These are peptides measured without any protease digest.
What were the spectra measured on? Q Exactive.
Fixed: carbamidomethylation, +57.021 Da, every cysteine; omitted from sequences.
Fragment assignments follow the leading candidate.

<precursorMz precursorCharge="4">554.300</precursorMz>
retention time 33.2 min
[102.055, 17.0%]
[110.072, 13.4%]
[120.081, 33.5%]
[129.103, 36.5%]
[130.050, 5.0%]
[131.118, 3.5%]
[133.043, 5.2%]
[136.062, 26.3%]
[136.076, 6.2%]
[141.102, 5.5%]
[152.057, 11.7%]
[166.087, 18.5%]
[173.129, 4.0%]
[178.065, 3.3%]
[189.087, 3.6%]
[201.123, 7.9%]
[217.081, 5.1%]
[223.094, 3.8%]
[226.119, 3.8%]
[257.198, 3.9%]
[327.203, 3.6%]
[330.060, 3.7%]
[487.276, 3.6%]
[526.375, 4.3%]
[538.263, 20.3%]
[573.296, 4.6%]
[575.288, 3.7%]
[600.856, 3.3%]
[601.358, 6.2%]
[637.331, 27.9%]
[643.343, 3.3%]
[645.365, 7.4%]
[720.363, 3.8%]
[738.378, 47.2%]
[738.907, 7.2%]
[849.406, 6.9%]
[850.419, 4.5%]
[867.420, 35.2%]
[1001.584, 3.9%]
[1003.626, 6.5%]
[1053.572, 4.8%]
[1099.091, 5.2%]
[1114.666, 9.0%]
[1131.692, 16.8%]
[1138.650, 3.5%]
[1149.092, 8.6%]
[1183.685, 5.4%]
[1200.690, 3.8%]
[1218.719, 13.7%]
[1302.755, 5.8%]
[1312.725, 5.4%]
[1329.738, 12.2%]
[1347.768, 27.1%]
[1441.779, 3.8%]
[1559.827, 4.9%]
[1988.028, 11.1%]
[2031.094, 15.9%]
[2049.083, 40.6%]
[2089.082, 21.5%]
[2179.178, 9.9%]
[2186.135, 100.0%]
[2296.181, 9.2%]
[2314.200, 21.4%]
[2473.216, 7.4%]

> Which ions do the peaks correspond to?
166.087 (y1 +F); 538.263 (y4 +RES); 637.331 (y5 +V); 738.378 (y6 +T); 867.420 (y7 +E); 257.198 (b2 +KK); 129.103 (b2++); 1003.626 (b8); 1131.692 (b9 +Q); 1218.719 (b10 +S); 1347.768 (b11 +E); 738.907 (b12++ +E); 2049.083 (b17); 720.363 (y6-H2O); 849.406 (y7-H2O); 1114.666 (b9-NH3); 600.856 (b10-H2O++); 601.358 (b10-NH3++); 2031.094 (b17-H2O); 173.129 (int TV-CO); 189.087 (int SE-CO); 201.123 (int TV); 217.081 (int SE); 102.055 (imm. E); 120.081 (imm. F)

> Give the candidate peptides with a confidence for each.
KKTKEKFLQSEETVRESF
Confidence: 99%

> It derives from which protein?
Seminal vesicle secretory protein 4 (Svs4, P18419), residues 22 to 39.

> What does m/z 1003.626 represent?
What appears at m/z 1003.626 is b8, namely the first 8 residues (KKTKEKFL), charge 1+.

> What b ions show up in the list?
b2, b8, b9, b10, b11, b12 and b17.